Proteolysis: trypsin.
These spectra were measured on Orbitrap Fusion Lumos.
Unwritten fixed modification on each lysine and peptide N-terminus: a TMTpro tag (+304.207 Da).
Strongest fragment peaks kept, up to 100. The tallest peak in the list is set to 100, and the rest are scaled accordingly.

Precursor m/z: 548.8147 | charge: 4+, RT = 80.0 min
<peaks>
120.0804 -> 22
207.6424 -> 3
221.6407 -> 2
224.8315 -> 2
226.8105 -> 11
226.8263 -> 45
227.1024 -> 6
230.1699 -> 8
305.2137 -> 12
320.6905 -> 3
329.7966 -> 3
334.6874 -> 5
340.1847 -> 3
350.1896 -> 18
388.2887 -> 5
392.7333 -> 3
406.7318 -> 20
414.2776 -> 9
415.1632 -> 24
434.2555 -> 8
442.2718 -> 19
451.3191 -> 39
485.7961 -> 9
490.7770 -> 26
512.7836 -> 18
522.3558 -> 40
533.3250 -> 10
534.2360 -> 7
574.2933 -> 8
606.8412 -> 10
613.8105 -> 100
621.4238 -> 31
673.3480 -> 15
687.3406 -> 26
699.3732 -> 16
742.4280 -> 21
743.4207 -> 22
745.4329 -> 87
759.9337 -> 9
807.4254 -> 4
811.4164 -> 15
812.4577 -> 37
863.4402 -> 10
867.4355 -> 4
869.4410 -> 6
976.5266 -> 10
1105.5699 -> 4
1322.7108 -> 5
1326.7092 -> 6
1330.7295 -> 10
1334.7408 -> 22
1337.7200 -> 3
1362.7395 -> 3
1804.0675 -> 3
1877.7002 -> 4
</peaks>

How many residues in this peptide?
It contains 14 residues.

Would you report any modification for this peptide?
Modifications to report: none.

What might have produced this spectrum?
QHELPAMDFVVVAK (prob. 85%) or HQELPAMDFVVVAK (prob. 10%)
The peaks leave doubt about the order of one residue pair.

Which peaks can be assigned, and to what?
120.08 is imm(F) | 305.21 is tag ion | 340.18 is int. ELP | 350.19 is b3²⁺ | 406.73 is b4²⁺ | 415.16 is int. PAMD | 451.32 is y1 | 490.78 is b6²⁺ | 522.36 is y2 | 613.81 is b8²⁺ | 621.42 is y3 | 687.34 is b9²⁺ | 699.37 is b3 | 812.46 is b4

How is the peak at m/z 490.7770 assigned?
m/z: 490.7770 | Ion: b6²⁺ | Description: the first 6 residues (QHELPA), charge 2+

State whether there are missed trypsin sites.
No missed sites.

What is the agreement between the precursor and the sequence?
We calculate m/z 548.8153, so the error is -1.1 ppm.

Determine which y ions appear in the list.
y1, y2 and y3.